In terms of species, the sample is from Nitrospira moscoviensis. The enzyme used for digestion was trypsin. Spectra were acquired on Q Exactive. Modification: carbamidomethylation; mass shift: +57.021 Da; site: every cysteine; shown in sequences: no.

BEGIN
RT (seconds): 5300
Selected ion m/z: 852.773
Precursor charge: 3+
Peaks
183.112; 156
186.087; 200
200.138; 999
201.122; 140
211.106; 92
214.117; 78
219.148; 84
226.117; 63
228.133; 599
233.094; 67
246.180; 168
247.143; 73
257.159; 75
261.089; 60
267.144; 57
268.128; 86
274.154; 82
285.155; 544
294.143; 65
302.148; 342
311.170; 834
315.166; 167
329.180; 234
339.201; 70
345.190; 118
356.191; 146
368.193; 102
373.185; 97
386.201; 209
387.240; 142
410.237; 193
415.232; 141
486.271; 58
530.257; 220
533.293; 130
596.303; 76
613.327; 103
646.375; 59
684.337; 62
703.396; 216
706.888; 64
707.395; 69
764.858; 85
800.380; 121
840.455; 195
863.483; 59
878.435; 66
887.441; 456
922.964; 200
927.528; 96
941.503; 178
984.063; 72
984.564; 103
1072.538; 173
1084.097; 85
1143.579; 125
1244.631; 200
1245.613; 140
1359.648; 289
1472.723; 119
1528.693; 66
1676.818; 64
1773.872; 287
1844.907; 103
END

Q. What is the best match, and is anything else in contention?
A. NITVNAVAPGFIDTAMTHGLSAEVK
Certainty: 99%

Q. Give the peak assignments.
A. a2 = 200.138, b3-H2O = 311.170, b2 = 228.133, internal VNA = 285.155, y17^2 = 887.441, internal PGF = 302.148, y13 = 1359.648, y17 = 1773.872, b3 = 329.180, internal PGFID = 530.257, y7 = 703.396, internal TVNA = 386.201, y12 = 1244.631, internal NA = 186.087, y18^2 = 922.964, y8 = 840.455, b4-H2O = 410.237, y9 = 941.503, y10 = 1072.538, y2 = 246.180, internal TVN = 315.166, internal TV-H2O = 183.112, internal NAVA = 356.191, internal PGFI = 415.232, internal TV = 201.122, y5 = 533.293, y11 = 1143.579, y14 = 1472.723, y18 = 1844.907, b6 = 613.327, internal APGF = 373.185, b2-NH3 = 211.106, internal VN = 214.117, b6-NH3 = 596.303, internal AVAP = 339.201, internal MT = 233.094, y17-H2O^2 = 878.435, y16 = 1676.818, internal APG = 226.117, y6 = 646.375

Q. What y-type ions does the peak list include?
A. y2, y5, y6, y7, y8, y9, y10, y11, y12, y13, y14, y16, y17 and y18.

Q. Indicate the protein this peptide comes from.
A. 3-oxoacyl-[acyl-carrier-protein] reductase (fabG, A0A0K2G836), residues 176 to 200.